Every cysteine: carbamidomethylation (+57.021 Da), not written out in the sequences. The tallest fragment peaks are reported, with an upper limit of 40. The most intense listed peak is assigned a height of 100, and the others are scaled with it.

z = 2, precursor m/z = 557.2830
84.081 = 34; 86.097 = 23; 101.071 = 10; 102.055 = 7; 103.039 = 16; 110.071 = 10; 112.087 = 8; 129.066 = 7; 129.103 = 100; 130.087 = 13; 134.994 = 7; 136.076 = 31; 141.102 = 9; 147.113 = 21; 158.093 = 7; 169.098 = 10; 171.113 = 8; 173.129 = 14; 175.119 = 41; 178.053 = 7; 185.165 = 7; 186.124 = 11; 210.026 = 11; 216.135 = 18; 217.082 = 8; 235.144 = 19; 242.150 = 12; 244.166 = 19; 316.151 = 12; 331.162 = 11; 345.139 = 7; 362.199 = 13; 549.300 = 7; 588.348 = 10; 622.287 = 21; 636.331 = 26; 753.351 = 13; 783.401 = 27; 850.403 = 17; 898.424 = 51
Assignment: SKDFSSVSTR
Estimated confidence: 99%
Other contenders: none
PTMs: none
Monoisotopic mass: 1112.5462 Da
Explained intensity: 33%
Backbone bonds with an ion: 5 of 9
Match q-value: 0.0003
Taxon: Saccharomyces cerevisiae
Ions assigned: y1 = 175.119, y5 = 549.300, y6 = 636.331, y7 = 783.401, y8 = 898.424, b2 = 216.135, b3 = 331.162, y1-NH3 = 158.093, imm K-NH3 = 84.081, imm R-NH3 = 112.087

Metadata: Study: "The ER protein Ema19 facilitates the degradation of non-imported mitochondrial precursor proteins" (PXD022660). Species listed for the study: Chlamydomonas reinhardtii and Saccharomyces cerevisiae. The sample: material: cell lysate; medium: full medium with 2% glucose; extract: GFP-Trap co-immunoprecipitation, on-bead tryptic digest. The protein sample was treated with trypsin for digestion. Which instrument? Q Exactive HF. Charge deconvolution was applied to those fragments whose charge was readable.